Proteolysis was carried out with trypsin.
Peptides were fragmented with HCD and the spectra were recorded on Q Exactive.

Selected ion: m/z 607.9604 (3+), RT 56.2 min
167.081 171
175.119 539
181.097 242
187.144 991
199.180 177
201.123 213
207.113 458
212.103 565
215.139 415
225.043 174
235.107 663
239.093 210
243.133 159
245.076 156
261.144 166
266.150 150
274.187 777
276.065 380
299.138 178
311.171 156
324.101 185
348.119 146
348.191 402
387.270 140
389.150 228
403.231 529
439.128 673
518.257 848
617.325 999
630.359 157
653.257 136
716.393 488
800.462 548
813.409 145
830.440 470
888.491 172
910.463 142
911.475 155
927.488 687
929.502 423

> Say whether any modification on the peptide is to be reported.
Yes, report carbamidomethylation on C4.

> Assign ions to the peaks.
y1 +R: 175.119
y2 +V: 274.187
y3 +E: 403.231
y4 +D: 518.257
y5 +V: 617.325
y6 +V: 716.393
y7 +N: 830.440
y8 +P: 927.488
b2 +TI: 215.139
b5 +YC(+57.02)D: 653.257
y7-17: 813.409
y8-17: 910.463
a2: 187.144
int(PN): 212.103
int(LE): 243.133
int(DE): 245.076
int(C(+57.02)D): 276.065
int(PNV): 311.171
int(YC(+57.02)): 324.101
int(C(+57.02)DL): 389.150
int(YC(+57.02)D): 439.128

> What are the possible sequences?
{"TIYC(+57.02)DLEPNVVDEVR": "99%"}

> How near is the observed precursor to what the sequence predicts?
Calc. m/z 607.9611, error -1.1 ppm.

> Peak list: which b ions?
b2 and b5.

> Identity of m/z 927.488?
m/z 927.488 corresponds to y8, i.e. the last 8 residues (PNVVDEVR), charge 1+.